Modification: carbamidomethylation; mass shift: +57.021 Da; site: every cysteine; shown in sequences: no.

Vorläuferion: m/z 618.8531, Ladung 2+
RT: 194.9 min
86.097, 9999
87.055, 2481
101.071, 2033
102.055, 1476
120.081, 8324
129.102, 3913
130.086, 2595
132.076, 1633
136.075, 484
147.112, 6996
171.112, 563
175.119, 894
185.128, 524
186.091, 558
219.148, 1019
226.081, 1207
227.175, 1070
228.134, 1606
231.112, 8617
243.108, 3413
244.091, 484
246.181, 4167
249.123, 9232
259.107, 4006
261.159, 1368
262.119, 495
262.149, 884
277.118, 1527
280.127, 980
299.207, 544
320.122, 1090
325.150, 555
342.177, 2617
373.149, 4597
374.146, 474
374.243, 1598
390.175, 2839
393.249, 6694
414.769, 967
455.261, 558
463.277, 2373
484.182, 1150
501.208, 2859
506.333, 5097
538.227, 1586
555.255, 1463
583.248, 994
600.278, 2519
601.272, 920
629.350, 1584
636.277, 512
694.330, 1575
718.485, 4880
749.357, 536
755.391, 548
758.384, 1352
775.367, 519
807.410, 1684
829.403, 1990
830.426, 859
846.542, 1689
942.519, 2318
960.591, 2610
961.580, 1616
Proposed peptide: EFNQVIIFVK
Reliability: 0.99
Alternative assignments: none in contention
Molecular formula: C60H93N13O15 | Matched intensity: 70% | Organism: Homo sapiens | Measured neutral mass: 1235.692 Da
Fragment matches:
y1+	147.112
y2+	246.181
y3+	393.249
y4+	506.333
y6+	718.485
y7+	846.542
y8+	960.591
b2+	277.118
y1-H2O+	129.102
y1-NH3+	130.086
b2-H2O+	259.107
b3-H2O+	373.149
b4-H2O+	501.208
b5-H2O+	600.278
a1+	102.055
a2+	249.123
II internal	227.175
QV internal	228.134
NQ internal	243.108
IF internal	261.159
FN internal	262.119
NQV internal	342.177
IIF internal	374.243
FNQ internal	390.175
NQVI internal	455.261
imm L/I	86.097
imm N	87.055
imm Q	101.071
imm F	120.081

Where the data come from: The biological source of the sample is Homo sapiens. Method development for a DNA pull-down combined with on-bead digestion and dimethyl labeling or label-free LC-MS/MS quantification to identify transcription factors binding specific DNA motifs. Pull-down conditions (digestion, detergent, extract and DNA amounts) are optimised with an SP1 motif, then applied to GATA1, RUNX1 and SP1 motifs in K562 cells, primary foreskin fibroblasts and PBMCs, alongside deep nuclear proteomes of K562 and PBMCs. Recorded for this sample: strain: K562; treatment: none (nuclear proteome); extract: nuclear extract, FASP digest; method: label-free, SAX fractionation; fraction: SAX pH 8. The fragmentation method was HCD.